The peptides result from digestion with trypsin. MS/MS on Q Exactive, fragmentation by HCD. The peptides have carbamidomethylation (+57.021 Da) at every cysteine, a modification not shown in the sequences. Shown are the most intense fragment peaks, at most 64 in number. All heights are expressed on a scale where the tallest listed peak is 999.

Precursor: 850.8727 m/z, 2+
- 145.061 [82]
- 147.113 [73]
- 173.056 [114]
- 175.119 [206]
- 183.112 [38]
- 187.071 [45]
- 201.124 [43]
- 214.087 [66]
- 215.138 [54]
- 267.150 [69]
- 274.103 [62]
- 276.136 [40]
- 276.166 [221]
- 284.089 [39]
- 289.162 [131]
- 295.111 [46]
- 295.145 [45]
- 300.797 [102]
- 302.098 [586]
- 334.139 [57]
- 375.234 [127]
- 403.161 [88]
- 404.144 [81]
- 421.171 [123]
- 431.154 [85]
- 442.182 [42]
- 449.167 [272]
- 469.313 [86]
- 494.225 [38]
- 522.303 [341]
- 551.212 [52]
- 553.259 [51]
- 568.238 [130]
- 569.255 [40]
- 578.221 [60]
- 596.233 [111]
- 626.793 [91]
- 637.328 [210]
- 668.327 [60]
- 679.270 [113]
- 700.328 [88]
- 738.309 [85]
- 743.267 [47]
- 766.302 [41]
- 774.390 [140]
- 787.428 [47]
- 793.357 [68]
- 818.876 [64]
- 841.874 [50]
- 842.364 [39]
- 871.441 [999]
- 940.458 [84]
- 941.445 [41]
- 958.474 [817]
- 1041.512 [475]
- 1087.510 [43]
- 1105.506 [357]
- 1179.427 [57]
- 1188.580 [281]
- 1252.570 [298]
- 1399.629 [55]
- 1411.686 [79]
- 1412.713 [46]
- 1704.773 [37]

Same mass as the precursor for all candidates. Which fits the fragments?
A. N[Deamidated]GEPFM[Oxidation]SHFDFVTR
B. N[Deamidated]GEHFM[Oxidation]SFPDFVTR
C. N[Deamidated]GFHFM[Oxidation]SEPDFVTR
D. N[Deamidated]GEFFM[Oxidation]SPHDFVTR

Answer: D
The b and y ion matches total 11 for A, 11 for B, 8 for C and 21 for D.

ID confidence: very strong
Fragment matches: a2 145.061, b2 173.056, y1 175.119, internal VT-H2O 183.112, internal GE 187.071, internal VT 201.124, internal FF-CO 267.150, a3 274.103, y2 276.166, b3-H2O 284.089, internal FM[Oxidation] 295.111, internal FF 295.145, b3 302.098, internal GEF 334.139, y3 375.234, a4 421.171, b4-H2O 431.154, internal FFM[Oxidation] 442.182, b4 449.167, y4 522.303, y9++ 553.259, a5 568.238, b5-H2O 578.221, b5 596.233, y10++ 626.793, y5 637.328, y11-CH4SO++ 668.327, b6-CH4SO 679.270, y11++ 700.328, b6 743.267, b7-CH4SO 766.302, y6 774.390, y13++ 793.357, prec-CH4SO++ 818.876, prec-H2O++ 841.874, prec-NH3++ 842.364, y7 871.441, y8-H2O 940.458, y8-NH3 941.445, y8 958.474, y9-CH4SO 1041.512, y9-H2O 1087.510, y9 1105.506, b10 1179.427, y10-CH4SO 1188.580, y10 1252.570, y11 1399.629